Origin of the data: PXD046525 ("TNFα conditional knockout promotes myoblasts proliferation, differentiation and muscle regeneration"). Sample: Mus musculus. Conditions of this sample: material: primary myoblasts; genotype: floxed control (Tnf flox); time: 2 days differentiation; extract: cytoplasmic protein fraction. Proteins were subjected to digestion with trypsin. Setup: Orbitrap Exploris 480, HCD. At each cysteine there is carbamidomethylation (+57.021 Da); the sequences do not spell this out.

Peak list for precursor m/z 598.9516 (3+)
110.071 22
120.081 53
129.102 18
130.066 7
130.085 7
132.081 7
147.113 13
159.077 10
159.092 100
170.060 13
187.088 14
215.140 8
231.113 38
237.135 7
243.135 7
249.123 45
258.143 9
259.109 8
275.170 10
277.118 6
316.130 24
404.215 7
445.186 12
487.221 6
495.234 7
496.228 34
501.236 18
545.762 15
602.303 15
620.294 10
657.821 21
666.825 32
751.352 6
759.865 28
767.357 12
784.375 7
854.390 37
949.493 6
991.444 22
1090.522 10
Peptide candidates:
1. EFWEIVHSFTDEQK 0.99
Modifications: none
Chemical formula: C83H115N19O26
Calculated mass: 1793.8261 Da
Precursor mass error: +3.8 ppm
Organism: Mus musculus
Order not fixed by the main ion series: E1-F2, T10-D11
Fragment assignments:
110.071 22 immonium H
120.081 53 immonium F
129.102 18 y1-H2O
130.066 7 unknown
130.085 7 y1-NH3
132.081 7 unknown
147.113 13 y1
159.077 10 unknown
159.092 100 immonium W
170.060 13 unknown
187.088 14 unknown
215.140 8 internal-EI-CO
231.113 38 unknown
237.135 7 internal-VH
243.135 7 internal-EI
249.123 45 a2
258.143 9 y2-NH3
259.109 8 b2-H2O
275.170 10 y2
277.118 6 b2
316.130 24 internal-WE
404.215 7 y3
445.186 12 b3-H2O
487.221 6 y8-H2O²⁺
495.234 7 unknown
496.228 34 y8²⁺
501.236 18 unknown
545.762 15 y9²⁺
602.303 15 y10²⁺
620.294 10 y5
657.821 21 y11-H2O²⁺
666.825 32 y11²⁺
751.352 6 y12-NH3²⁺
759.865 28 y12²⁺
767.357 12 y6
784.375 7 unknown
854.390 37 y7
949.493 6 unknown
991.444 22 y8
1090.522 10 y9